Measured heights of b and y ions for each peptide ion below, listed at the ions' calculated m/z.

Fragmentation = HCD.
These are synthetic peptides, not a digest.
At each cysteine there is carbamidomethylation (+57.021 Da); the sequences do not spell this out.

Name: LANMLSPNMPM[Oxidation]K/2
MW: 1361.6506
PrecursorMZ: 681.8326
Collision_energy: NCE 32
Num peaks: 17
147.113 7 y1
185.128 28 b2
294.148 6 y2
299.171 85 b3
367.172 3 y6^2+
391.201 95 y3
430.212 18 b4
522.241 14 y4
543.296 5 b5
630.328 3 b6
636.284 7 y5
733.337 77 y6
820.369 100 y7
933.453 57 y8
1064.494 14 y9
1178.537 9 y10
1249.574 2 y11

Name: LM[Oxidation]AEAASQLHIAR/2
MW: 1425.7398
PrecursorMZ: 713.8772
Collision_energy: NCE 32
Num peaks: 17
175.119 8 y1
246.156 18 y2
261.127 37 b2
332.164 17 b3
359.240 12 y3
461.206 8 b4
496.299 15 y4
532.244 5 b5
583.817 10 y11^2+
609.383 14 y5
657.335 14 y12^2+
737.442 15 y6
824.474 47 y7
895.511 56 y8
966.548 64 y9
1095.591 36 y10
1166.628 100 y11

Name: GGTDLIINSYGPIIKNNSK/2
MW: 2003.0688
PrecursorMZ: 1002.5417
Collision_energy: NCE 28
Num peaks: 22
234.145 10 y2
331.125 25 b4
348.188 15 y3
444.209 80 b5
462.231 35 y4
557.293 80 b6
590.326 55 y5
670.377 25 b7
703.410 25 y6
724.399 15 y13^2+
780.941 15 y14^2+
784.420 5 b8
837.483 15 y15^2+
871.452 10 b9
913.547 35 y8
970.568 85 y9
1091.537 5 b11
1133.631 40 y10
1220.663 50 y11
1334.706 100 y12
1447.790 95 y13
1560.874 30 y14

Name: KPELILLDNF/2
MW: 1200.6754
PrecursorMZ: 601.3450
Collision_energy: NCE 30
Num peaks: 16
166.086 36 y1
226.155 9 b2
280.129 25 y2
347.729 4 b6^2+
355.198 6 b3
395.156 7 y3
404.271 4 b7^2+
461.784 3 b8^2+
468.282 16 b4
508.240 2 y4
581.366 60 b5
621.324 4 y5
694.450 100 b6
807.534 43 b7
922.561 44 b8
1036.604 18 b9

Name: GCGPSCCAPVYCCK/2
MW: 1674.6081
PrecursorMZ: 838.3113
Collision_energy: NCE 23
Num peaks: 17
307.143 15 y2
467.174 25 y3
619.196 5 b6
630.237 35 y4
701.275 45 y11^2+
729.785 100 y12^2+
809.801 5 y13^2+
826.359 65 y6
850.264 25 b8
897.396 20 y7
1046.385 20 b10
1057.426 20 y8
1209.449 15 b11
1217.457 10 y9
1369.479 5 b12
1401.542 5 y11
1458.563 10 y12

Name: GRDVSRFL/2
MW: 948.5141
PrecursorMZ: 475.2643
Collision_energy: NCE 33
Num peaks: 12
132.102 15 y1
214.130 15 b2
279.170 30 y2
329.157 30 b3
336.183 70 b6^2+
409.717 10 b7^2+
428.225 25 b4
435.271 5 y3
515.257 20 b5
522.303 40 y4
621.372 55 y5
736.399 100 y6

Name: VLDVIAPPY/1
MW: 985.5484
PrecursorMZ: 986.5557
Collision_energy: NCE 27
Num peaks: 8
279.134 9 y2
328.187 5 b3
376.187 100 y3
427.255 5 b4
447.224 7 y4
540.339 3 b5
611.376 5 b6
708.429 1 b7

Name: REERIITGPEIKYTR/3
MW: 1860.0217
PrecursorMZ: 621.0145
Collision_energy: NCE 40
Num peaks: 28
175.119 100 y1
276.167 7 y2
286.151 38 b2
342.693 5 b5^2+
399.235 3 b6^2+
415.194 10 b3
439.230 18 y3
453.756 7 y7^2+
478.270 7 b8^2+
482.267 7 y8^2+
526.796 5 b9^2+
567.325 23 y4
571.295 3 b4
591.317 38 b10^2+
647.859 5 b11^2+
680.409 23 y5
684.379 2 b5
711.907 15 b12^2+
723.925 3 y12^2+
788.446 5 y13^2+
809.452 10 y6
843.962 2 b14^2+
852.968 7 y14^2+
906.504 10 y7
963.526 15 y8
1064.573 11 y9
1177.658 3 y10
1290.742 3 y11

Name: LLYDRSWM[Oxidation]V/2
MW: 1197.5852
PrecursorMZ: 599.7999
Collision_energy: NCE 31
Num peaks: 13
118.086 3 y1
227.175 23 b2
265.122 10 y2
451.201 2 y3
541.260 1 b8^2+
661.367 3 b5
694.334 6 y5
748.399 4 b6
809.361 20 y6
934.478 14 b7
972.424 100 y7
1081.514 4 b8
1085.508 16 y8

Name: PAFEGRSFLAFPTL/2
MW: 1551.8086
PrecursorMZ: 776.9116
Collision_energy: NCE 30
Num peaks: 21
132.102 4 y1
169.097 5 b2
233.150 20 y2
316.166 3 b3
330.202 100 y3
373.185 2 b7^2+
446.719 2 b8^2+
477.271 15 y4
503.261 16 b9^2+
538.780 13 b10^2+
612.314 5 b11^2+
658.331 3 b6
711.364 2 b13^2+
745.363 1 b7
892.431 4 b8
1005.515 14 b9
1076.552 40 b10
1108.615 3 y10
1223.621 85 b11
1237.658 3 y11
1384.726 5 y12

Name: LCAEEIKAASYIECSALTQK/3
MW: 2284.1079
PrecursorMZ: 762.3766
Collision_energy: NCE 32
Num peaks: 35
147.113 33 y1
274.122 68 b2
275.171 14 y2
345.159 15 b3
376.219 45 y3
404.205 8 y7^2+
468.726 5 y8^2+
474.202 8 b4
489.303 23 y4
525.268 5 y9^2+
560.340 20 y5
603.244 21 b5
618.800 3 b11^2+
647.372 41 y6
685.835 8 y12^2+
716.328 21 b6
721.353 5 y13^2+
785.401 23 y14^2+
807.403 76 y7
841.943 9 y15^2+
915.460 6 b8
936.445 100 y8
970.985 6 y17^2+
986.498 11 b9
1006.504 33 y18^2+
1049.530 38 y9
1073.530 12 b10
1086.519 9 y19^2+
1212.593 12 y10
1236.593 21 b11
1299.625 23 y11
1370.662 15 y12
1441.699 23 y13
1478.720 5 b13
1569.794 6 y14

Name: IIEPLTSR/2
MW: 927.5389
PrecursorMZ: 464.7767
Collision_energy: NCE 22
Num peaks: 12
227.175 72 b2
238.645 2 y4^2+
262.151 5 y2
287.171 11 y5^2+
351.693 6 y6^2+
356.218 23 b3
363.199 6 y3
408.235 4 y7^2+
476.283 3 y4
573.336 83 y5
702.378 100 y6
815.462 10 y7